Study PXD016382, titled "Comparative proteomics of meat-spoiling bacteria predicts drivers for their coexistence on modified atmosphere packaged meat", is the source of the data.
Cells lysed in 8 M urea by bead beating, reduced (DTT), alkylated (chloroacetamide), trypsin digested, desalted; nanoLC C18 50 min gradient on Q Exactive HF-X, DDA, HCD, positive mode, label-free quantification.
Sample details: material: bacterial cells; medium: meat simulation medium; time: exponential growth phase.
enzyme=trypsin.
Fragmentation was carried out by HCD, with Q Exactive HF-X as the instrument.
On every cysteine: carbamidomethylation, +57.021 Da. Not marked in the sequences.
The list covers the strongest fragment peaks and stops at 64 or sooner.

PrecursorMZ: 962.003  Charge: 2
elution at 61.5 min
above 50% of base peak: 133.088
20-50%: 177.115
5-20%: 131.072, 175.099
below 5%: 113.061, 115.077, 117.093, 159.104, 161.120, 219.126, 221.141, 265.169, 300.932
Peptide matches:
* GM[+15.9949]QFLDLIQEGNIGLMK (25%)
* GMQFLDLIQEGNIGLM[+15.9949]K (25%)
* GM[+15.9949]QFLDLIQEGNLGLMK (10%)
Precursor neutral mass: 1921.991 Da
Fragment annotation, taking the likeliest candidate: none made